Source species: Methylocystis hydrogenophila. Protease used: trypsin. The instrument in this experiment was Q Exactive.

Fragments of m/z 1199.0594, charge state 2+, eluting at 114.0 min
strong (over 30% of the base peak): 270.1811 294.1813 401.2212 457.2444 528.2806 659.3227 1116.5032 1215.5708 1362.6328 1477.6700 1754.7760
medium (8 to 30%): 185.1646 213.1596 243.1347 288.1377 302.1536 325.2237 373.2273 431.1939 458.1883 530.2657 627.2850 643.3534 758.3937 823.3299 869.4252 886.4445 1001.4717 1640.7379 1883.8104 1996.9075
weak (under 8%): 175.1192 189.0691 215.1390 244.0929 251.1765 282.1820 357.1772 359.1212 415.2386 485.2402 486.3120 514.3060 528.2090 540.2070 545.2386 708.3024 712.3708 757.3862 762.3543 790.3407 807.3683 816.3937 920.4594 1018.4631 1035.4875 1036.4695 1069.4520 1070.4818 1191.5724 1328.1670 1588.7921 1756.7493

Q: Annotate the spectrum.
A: a2 = 185.1646 | int(GM) = 189.0691 | b2 = 213.1596 | int(LE-CO) = 215.1390 | int(LE) = 243.1347 | int(EN) = 244.0929 | b3 = 270.1811 | int(VGM) = 288.1377 | y2 = 294.1813 | int(GML) = 302.1536 | int(LEN) = 357.1772 | int(DDQ) = 359.1212 | a4 = 373.2273 | b4 = 401.2212 | int(GMLE) = 431.1939 | y3 = 457.2444 | int(VDDQ) = 458.1883 | a5 = 486.3120 | b5 = 514.3060 | y4 = 528.2806 | int(NYDF) = 540.2070 | b6 = 643.3534 | y5 = 659.3227 | b7 = 757.3862 | y6 = 758.3937 | y7-NH3 = 869.4252 | y7 = 886.4445 | b8 = 920.4594 | y8 = 1001.4717 | b9-NH3 = 1018.4631 | b9 = 1035.4875 | y9 = 1116.5032 | y10 = 1215.5708 | y11 = 1362.6328 | y12 = 1477.6700 | y13 = 1640.7379 | y14 = 1754.7760 | y15 = 1883.8104 | y16 = 1996.9075

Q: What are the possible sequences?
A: IVGMLENYDFVDDQVMAYFK
Reliability: confident
Next best: -